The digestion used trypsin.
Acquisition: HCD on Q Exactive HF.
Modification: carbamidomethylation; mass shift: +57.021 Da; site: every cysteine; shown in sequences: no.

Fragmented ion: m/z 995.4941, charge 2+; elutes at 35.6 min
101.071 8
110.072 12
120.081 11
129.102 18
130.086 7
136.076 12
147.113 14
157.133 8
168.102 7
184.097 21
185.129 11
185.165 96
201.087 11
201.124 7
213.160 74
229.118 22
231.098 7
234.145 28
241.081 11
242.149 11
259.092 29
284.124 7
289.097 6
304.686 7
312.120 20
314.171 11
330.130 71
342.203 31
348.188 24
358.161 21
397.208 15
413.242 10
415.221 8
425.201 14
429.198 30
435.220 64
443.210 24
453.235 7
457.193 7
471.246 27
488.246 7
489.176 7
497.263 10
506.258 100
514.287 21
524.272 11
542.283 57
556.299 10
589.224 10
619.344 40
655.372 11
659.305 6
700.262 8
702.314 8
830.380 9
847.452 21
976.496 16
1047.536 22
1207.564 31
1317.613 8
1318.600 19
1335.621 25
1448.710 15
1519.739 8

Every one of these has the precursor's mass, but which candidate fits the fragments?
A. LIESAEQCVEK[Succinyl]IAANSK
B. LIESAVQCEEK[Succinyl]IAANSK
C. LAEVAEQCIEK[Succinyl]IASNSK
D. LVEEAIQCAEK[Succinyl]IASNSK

LVEEAIQCAEK[Succinyl]IASNSK, choice D. Matches (b and y ions) = 4 for A, 4 for B, 11 for C and 19 for D.

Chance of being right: 0.99
Peaks accounted for:
506.26 y5+
185.17 a2+
213.16 b2+
330.13 internal-EEA
435.22 y4+
542.28 b5+
619.34 y6+
1207.56 y10+
342.20 b3+
429.20 internal-AEK[Succinyl]
259.09 internal-EE
234.15 y2+
471.25 b4+
1335.62 y11+
348.19 y3+
1047.54 y9+
229.12 internal-VE
847.45 y7+
514.29 a5+
358.16 internal-EK[Succinyl]
312.12 internal-EEA-H2O
1318.60 y11-NH3+
129.10 y1-H2O+
976.50 y8+
1448.71 y12+
147.11 y1+
655.37 b6+
201.09 internal-EA
185.13 internal-AI
241.08 internal-EE-H2O
314.17 internal-EAI
242.15 internal-IQ
524.27 y9++
413.24 internal-K[Succinyl]IA
1317.61 y11-H2O+
1519.74 y13+
157.13 internal-AI-CO
101.07 Q immonium
489.18 internal-QCAE
231.10 internal-EE-CO
488.25 y5-H2O+
201.12 internal-VE-CO
453.24 b4-H2O+
130.09 y1-NH3+
289.10 internal-QC
659.31 y11-H2O++